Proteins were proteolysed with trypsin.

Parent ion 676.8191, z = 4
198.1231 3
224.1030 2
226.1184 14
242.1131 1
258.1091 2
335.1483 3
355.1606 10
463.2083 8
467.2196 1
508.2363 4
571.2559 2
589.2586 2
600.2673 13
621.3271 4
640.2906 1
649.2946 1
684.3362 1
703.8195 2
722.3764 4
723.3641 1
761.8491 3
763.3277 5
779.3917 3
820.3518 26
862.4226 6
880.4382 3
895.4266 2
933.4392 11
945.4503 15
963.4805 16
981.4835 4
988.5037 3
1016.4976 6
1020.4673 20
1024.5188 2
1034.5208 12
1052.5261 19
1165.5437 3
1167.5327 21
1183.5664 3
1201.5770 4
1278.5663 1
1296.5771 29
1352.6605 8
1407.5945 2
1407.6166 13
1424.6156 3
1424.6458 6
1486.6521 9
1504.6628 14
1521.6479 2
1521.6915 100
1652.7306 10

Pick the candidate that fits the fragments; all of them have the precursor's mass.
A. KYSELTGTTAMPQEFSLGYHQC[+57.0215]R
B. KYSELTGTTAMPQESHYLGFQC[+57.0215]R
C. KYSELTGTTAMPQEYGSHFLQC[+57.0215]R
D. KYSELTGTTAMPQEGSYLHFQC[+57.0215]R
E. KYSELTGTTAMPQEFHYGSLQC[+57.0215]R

A (KYSELTGTTAMPQEFSLGYHQC[+57.0215]R). Matched b and y ions stand at 21 for A, 15 for B, 16 for C, 15 for D and 16 for E.

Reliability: secure
Peak annotations:
int PQ-CO 198.1231
int PQ 226.1184
int QE 258.1091
y2 335.1483
int PQE 355.1606
y3 463.2083
y7^2+ 467.2196
b4 508.2363
int PQEFS 589.2586
y4 600.2673
b5 621.3271
y10-NH3^2+ 640.2906
y11-H2O^2+ 703.8195
b6 722.3764
y5 763.3277
b7 779.3917
y6 820.3518
b8-H2O 862.4226
b8 880.4382
y7 933.4392
b9-H2O 963.4805
b9 981.4835
y8 1020.4673
b10-H2O 1034.5208
b10 1052.5261
b11-H2O 1165.5437
y9 1167.5327
b11 1183.5664
y10-H2O 1278.5663
y10 1296.5771
y11-NH3 1407.6166
y11 1424.6458
y12-NH3 1504.6628
y12 1521.6915
y13 1652.7306